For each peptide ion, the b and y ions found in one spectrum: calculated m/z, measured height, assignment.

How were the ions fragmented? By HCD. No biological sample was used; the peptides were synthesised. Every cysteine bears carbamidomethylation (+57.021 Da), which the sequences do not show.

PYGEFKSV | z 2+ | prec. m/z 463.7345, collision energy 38
(118.086 500) y1+,
(205.118 860) y2+,
(261.123 760) b2+,
(318.145 760) b3+,
(333.213 1000) y3+,
(415.208 40) y7++,
(447.187 870) b4+,
(480.282 270) y4+,
(594.256 170) b5+,
(666.346 280) y6+,
(829.409 170) y7+

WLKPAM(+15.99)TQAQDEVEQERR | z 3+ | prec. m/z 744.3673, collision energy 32
(166.114 58) y2++,
(175.119 70) y1+,
(294.664 23) y4++,
(300.171 140) b2+,
(331.220 47) y2+,
(408.720 23) y6++,
(428.266 12) b3+,
(473.241 58) y7++,
(588.321 23) y4+,
(630.302 47) y10++,
(694.332 35) y11++,
(744.856 151) y12++,
(816.432 12) y6+,
(818.373 23) y13++,
(822.390 58) b14++,
(853.892 70) y14++,
(902.418 1000) y15++,
(945.475 70) y7+,
(966.466 186) y16++,
(1023.008 35) y17++

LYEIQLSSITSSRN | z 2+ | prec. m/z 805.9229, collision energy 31
(277.155 610) b2+,
(376.194 50) y3+,
(406.197 810) b3+,
(463.226 150) y4+,
(519.281 160) b4+,
(564.274 310) y5+,
(647.340 160) b5+,
(677.358 160) y6+,
(760.424 100) b6+,
(764.390 350) y7+,
(847.456 30) b7+,
(851.422 1000) y8+,
(964.506 690) y9+,
(1092.564 700) y10+,
(1205.648 280) y11+,
(1334.691 230) y12+